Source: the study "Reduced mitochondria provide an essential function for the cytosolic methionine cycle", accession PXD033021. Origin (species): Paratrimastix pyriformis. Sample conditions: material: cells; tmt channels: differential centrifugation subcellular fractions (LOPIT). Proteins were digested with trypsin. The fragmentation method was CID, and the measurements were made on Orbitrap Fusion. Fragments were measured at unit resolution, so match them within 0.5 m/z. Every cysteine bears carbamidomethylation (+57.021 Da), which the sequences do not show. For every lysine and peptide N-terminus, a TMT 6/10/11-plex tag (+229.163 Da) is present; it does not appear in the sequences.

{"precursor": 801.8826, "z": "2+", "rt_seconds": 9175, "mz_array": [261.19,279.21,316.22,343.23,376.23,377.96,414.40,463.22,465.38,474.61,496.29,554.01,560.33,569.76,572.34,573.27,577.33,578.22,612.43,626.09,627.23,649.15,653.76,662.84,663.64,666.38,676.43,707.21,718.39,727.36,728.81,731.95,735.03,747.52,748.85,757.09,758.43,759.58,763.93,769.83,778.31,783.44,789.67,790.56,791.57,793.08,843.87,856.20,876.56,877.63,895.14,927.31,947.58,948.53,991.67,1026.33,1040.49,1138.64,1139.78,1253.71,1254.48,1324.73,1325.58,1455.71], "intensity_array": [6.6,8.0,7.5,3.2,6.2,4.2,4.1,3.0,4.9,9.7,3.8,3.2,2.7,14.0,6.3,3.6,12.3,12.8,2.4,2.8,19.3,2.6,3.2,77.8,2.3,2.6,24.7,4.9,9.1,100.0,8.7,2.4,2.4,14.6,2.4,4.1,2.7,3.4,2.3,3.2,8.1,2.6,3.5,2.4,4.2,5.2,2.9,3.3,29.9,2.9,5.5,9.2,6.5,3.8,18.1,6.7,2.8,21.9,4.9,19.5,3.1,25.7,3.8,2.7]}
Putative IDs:
  LAYVAEDFDAEM | near certain, 99%
PTMs: only the fixed ones
Precursor mass error: +1.3 ppm
Matched intensity: 52%
Backbone bonds with an ion: 10 of 11
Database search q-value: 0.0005
Species: Paratrimastix pyriformis
Observed mass: 1601.751 Da
Termini: one end was not made by the enzyme
Fragment matches:
y2-H2O 261.19
y2 279.21
b1 343.23
b2 414.40
b3 577.33
y5 612.43
b4 676.43
y6 727.36
b5 747.52
parent-H2O 2+ 793.08
b6 876.56
b6 M+1 877.63
y8 927.31
b7 991.67
b8 1138.64
b8 M+1 1139.78
b9 1253.71
b10 1324.73
b10 M+1 1325.58